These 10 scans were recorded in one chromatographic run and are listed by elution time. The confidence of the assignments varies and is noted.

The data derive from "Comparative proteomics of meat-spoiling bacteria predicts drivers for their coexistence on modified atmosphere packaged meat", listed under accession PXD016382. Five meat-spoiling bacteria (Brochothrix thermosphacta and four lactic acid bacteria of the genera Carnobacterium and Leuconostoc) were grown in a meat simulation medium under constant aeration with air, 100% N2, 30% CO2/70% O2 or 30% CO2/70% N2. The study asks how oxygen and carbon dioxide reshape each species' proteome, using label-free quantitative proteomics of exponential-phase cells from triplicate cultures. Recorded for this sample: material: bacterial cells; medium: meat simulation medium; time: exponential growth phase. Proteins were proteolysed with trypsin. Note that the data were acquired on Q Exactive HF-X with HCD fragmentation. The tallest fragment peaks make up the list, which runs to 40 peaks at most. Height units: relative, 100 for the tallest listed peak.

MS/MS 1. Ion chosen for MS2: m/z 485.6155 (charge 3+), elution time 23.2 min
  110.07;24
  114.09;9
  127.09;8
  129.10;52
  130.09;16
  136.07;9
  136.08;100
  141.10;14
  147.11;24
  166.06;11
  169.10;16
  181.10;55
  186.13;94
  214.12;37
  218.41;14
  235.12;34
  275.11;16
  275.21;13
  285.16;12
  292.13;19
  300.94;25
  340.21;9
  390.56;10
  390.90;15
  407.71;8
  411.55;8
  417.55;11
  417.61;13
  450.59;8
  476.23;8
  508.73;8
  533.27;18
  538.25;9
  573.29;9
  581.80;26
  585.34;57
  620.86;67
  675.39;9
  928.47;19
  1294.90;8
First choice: no reliable match
Observed mass: 1453.825 Da

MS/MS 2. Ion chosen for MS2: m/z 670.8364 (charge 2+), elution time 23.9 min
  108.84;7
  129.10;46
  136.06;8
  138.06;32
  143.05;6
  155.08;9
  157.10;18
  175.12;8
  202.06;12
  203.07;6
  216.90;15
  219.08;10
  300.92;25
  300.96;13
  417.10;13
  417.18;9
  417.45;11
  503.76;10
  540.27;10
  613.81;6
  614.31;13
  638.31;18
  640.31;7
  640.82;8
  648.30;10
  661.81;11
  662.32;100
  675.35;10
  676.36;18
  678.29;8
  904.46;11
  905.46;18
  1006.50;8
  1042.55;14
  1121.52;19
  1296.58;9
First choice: unassigned
Observed mass: 1339.658 Da

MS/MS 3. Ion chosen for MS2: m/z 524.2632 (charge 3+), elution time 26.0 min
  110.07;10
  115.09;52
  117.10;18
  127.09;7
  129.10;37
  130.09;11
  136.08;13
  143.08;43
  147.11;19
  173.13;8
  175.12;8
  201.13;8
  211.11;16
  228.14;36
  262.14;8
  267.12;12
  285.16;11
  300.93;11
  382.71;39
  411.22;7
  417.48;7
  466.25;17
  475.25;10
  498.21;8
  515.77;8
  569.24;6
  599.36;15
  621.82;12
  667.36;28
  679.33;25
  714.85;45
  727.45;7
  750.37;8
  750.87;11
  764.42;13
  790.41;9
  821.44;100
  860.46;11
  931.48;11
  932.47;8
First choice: unknown
Observed mass: 1569.768 Da

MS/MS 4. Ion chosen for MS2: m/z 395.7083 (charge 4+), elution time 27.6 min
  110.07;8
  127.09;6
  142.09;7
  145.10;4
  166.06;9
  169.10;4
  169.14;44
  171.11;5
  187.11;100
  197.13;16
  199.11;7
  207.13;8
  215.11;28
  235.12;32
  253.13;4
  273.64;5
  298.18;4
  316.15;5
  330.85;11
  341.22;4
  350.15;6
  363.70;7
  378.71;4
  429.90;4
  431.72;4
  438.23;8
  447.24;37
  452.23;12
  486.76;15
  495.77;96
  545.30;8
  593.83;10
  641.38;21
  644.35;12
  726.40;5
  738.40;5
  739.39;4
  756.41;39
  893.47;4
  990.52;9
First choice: no confident match
Observed mass: 1578.804 Da

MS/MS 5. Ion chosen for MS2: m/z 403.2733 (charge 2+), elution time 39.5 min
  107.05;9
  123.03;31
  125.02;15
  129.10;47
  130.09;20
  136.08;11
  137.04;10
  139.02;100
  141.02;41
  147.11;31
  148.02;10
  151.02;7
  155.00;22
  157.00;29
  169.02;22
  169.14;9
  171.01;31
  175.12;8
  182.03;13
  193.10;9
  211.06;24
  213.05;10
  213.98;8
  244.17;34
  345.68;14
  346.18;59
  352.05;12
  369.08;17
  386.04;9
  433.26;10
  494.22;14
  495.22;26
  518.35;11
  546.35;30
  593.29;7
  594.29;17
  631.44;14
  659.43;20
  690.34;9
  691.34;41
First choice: none found
Observed mass: 804.532 Da

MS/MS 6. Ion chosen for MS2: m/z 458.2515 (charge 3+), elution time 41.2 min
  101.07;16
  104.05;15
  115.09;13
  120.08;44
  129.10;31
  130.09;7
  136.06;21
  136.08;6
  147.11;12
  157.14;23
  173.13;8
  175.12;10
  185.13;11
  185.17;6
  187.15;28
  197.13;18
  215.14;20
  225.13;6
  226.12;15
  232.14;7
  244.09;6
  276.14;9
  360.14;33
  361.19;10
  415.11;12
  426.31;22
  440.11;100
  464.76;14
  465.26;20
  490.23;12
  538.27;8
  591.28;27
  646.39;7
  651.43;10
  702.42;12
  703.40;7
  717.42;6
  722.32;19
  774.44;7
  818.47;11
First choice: unassigned
Observed mass: 1371.733 Da

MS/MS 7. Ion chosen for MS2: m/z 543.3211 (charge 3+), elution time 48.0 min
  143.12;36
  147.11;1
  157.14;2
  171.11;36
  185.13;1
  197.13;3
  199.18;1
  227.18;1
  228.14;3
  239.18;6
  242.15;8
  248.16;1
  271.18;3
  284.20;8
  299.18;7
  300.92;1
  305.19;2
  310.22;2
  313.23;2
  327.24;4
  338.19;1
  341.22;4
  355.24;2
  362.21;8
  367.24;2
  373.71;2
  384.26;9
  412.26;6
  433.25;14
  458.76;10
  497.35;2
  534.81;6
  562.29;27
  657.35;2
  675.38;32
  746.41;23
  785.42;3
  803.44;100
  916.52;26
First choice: no reliable match
Observed mass: 1626.941 Da

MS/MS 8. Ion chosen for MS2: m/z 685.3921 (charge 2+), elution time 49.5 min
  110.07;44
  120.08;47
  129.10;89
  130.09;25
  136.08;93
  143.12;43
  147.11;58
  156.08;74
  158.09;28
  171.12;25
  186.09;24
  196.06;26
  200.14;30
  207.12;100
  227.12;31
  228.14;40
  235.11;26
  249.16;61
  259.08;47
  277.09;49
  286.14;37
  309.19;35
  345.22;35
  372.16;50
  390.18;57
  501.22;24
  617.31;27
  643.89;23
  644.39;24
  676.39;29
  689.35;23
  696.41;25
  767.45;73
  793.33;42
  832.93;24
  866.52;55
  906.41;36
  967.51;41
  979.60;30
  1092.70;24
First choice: no peptide assigned
Observed mass: 1368.770 Da

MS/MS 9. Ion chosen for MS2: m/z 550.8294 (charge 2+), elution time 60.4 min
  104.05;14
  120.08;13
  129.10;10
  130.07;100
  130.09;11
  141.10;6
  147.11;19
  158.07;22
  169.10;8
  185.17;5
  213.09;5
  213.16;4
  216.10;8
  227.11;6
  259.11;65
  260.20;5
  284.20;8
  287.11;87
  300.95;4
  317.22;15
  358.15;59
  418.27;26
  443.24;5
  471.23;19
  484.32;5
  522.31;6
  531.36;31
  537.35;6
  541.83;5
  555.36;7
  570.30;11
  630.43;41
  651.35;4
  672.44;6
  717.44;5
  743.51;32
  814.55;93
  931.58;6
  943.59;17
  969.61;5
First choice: IDNNITGIIK
Posterior probability: 25%
Could also be: VIASLAELER, 10%
Observed mass: 1099.644 Da
Fragment annotation, assuming the first: 531.36 y5 | 147.11 y1 | 130.09 y1-NH3 | 260.20 y2

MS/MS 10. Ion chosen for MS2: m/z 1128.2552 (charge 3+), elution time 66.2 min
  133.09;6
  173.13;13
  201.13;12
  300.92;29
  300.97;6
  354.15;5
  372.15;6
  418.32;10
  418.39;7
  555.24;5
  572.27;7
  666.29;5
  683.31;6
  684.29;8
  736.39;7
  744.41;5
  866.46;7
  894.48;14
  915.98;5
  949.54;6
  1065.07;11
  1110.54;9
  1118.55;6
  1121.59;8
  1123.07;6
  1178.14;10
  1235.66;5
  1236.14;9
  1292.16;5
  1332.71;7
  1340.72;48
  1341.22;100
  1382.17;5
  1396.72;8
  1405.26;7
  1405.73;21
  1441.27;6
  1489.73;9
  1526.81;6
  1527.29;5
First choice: no confident match
Observed mass: 3381.744 Da